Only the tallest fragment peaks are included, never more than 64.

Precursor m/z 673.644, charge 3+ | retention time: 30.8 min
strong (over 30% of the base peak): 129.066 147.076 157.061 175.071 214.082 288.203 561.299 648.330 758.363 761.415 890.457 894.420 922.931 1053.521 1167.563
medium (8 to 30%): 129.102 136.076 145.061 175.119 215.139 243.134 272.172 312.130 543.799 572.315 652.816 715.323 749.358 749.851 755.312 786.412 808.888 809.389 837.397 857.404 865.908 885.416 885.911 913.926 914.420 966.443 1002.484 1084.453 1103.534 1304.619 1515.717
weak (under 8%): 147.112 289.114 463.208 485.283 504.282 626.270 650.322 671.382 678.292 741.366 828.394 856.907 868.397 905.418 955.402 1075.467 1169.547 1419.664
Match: SSGGGGTPNHNYELSGSELR (prob. 0.99)
Monoisotopic mass: 2017.9090 Da; Cleavages seen: 17 of 19; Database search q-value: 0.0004; Protein match: Uncharacterized protein (LOC127362983, A0A8C4DQW5); Position in protein: 23-42; Precursor neutral mass: 2017.910 Da
Ion assignments: 175.119 y1; 288.203 y2; 504.282 y4; 561.299 y5; 648.330 y6; 761.415 y7; 890.457 y8; 1053.521 y9; 1167.563 y10; 1304.619 y11; 652.816 y11++; 1515.717 y13; 758.363 y13++; 808.888 y14++; 837.397 y15++; 865.908 y16++; 894.420 y17++; 922.931 y18++; 966.443 y19++; 175.071 b2; 289.114 b4; 749.358 y13-H2O++; 749.851 y13-NH3++; 828.394 y15-H2O++; 856.907 y16-H2O++; 885.416 y17-H2O++; 885.911 y17-NH3++; 913.926 y18-H2O++; 914.420 y18-NH3++; 157.061 b2-H2O; 214.082 b3-H2O; 147.076 a2; 145.061 SG internal; 215.139 EL-CO internal; 243.134 EL internal; 463.208 PNHN internal; 626.270 PNHNY internal; 755.312 PNHNYE internal; 136.076 Imm-Y; 809.389 y14++ isotope; 857.404 y16-H2O++ isotope

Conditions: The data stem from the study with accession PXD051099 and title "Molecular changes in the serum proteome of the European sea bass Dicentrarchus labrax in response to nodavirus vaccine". The sample derives from Dicentrarchus labrax. Conditions of this sample: material: blood serum. Enzyme: trypsin. Measurements were performed with Orbitrap Exploris 480 as the instrument.